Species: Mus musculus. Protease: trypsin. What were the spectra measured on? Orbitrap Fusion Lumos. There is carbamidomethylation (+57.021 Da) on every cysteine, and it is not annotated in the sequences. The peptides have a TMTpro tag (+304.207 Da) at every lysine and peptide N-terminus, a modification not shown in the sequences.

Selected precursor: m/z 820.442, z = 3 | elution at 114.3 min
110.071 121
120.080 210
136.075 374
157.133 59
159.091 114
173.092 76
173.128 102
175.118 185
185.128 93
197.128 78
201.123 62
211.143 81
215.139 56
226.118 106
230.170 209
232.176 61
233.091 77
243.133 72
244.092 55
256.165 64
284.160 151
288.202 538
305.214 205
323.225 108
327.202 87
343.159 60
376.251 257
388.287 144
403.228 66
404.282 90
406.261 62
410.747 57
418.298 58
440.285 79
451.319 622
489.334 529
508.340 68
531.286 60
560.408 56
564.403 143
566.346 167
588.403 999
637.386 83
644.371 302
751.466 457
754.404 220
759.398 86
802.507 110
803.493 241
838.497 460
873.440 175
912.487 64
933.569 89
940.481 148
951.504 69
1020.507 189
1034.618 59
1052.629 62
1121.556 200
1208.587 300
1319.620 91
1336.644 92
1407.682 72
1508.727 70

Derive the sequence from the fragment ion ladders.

Since the precursor at m/z 820.442 has charge 3+, its neutral mass is 2458.304 Da.

In the y series, reading runs from the C-terminus and begins at water plus a proton (19.018):
y1 175.118: +156.100 = R
y2 288.202: +113.084 = L/I
y3 403.228: +115.026 = D
y4 531.286: +128.058 = Q
y5 644.371: +113.085 = L/I
y6 759.398: +115.027 = D
y7 873.440: +114.042 = N
y8 1020.507: +147.067 = F
y9 1121.556: +101.049 = T
y10 1208.587: +87.031 = S
y11 1336.644: +128.057 = Q
y12 1407.682: +71.038 = A
y13 1508.727: +101.045 = T
From: last y ion; to: whole peptide (MH+); difference: 950.58 = unidentified residues

b ions: N-terminus first, starting mass one proton (1.007):
b1 376.251: +375.244 = A with the terminal +304.21
b2 489.334: +113.083 = L/I
b3 588.403: +99.069 = V
b4 751.466: +163.063 = Y
b5 838.497: +87.031 = S
b7 1052.629: +214.132 = a gap that fits L/I + T (order open)

Given the precursor mass, the b ion at 838.497 and the y ion at 1508.727 break bonds that are 113.09 apart: L/I

The peptide comes out as ALVYSITAQSTFNDLQDLR, calculated mass 2458.303 Da. The ladders do not distinguish L from I.

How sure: 0.99
Peaks accounted for:
y1+ +R 175.118
y2+ +L 288.202
y3+ +D 403.228
y4+ +Q 531.286
y5+ +L 644.371
y6+ +D 759.398
y7+ +N 873.440
y8+ +F 1020.507
y9+ +T 1121.556
y10+ +S 1208.587
y11+ +Q 1336.644
y12+ +A 1407.682
y13+ +T 1508.727
b1+ +A 376.251
b2+ +L 489.334
b3+ +V 588.403
b4+ +Y 751.466
b5+ +S 838.497
b7+ +IT 1052.629
y11-NH3+ 1319.620
b6-H2O+ 933.569
b7-H2O+ 1034.618
a3+ 560.408
int. TA 173.092
int. SI-CO 173.128
int. IT-H2O 197.128
int. SI 201.123
int. IT 215.139
int. QD 244.092
int. NDL 343.159
imm. F 120.080
imm. Y 136.075
whole tag 305.214